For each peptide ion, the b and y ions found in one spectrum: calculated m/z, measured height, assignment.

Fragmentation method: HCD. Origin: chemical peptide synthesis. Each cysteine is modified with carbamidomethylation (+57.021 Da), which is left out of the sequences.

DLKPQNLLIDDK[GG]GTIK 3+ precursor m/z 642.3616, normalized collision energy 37
(1116.626,20) = y9
(1003.542,67) = y8
(922.536,16) = b8
(905.525,7) = y15(2+)
(890.458,74) = y7
(833.444,9) = b14(2+)
(809.452,49) = b7
(775.431,33) = y6
(696.367,100) = b6
(660.404,39) = y5
(582.325,28) = b5
(418.266,34) = y4
(405.229,6) = b7(2+)
(361.245,8) = y3
(357.213,5) = b3
(348.687,15) = b6(2+)
(260.197,19) = y2
(229.118,22) = b2
(147.113,43) = y1

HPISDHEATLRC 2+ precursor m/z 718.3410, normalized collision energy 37
(1298.616,38) = y11
(1201.563,32) = y10
(1088.479,83) = y9
(1001.447,15) = y8
(887.401,24) = b8
(886.420,86) = y7
(749.361,35) = y6
(687.321,6) = b6
(649.812,46) = y11(2+)
(629.320,28) = b11(2+)
(620.318,53) = y5
(601.285,12) = y10(2+)
(550.262,9) = b5
(549.281,10) = y4
(544.743,19) = y9(2+)
(501.227,5) = y8(2+)
(448.234,10) = y3
(443.714,14) = y7(2+)
(348.203,9) = b3
(335.150,5) = y2
(235.119,100) = b2
(179.048,16) = y1

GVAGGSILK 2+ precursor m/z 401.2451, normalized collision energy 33
(645.393,100) = y7
(574.356,46) = y6
(517.334,12) = y5
(460.313,5) = y4
(373.281,8) = y3
(260.197,39) = y2
(228.134,4) = b3
(157.097,51) = b2
(147.113,17) = y1

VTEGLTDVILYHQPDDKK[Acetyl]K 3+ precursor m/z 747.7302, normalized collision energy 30
(1426.769,6) = y11
(1313.685,21) = y10
(1200.601,31) = y9
(1071.557,41) = y18(2+)
(1037.537,36) = y8
(1021.034,93) = y17(2+)
(956.512,97) = y16(2+)
(928.499,17) = b9
(928.002,19) = y15(2+)
(900.479,15) = y7
(871.460,100) = y14(2+)
(820.936,42) = y13(2+)
(772.420,61) = y6
(763.422,28) = y12(2+)
(716.346,4) = b7
(713.888,31) = y11(2+)
(657.346,21) = y10(2+)
(601.319,10) = b6
(600.804,13) = y9(2+)
(560.340,14) = y4
(519.272,8) = y8(2+)
(500.271,3) = b5
(445.313,17) = y3
(387.187,13) = b4
(330.166,3) = b3
(201.123,61) = b2
(147.113,14) = y1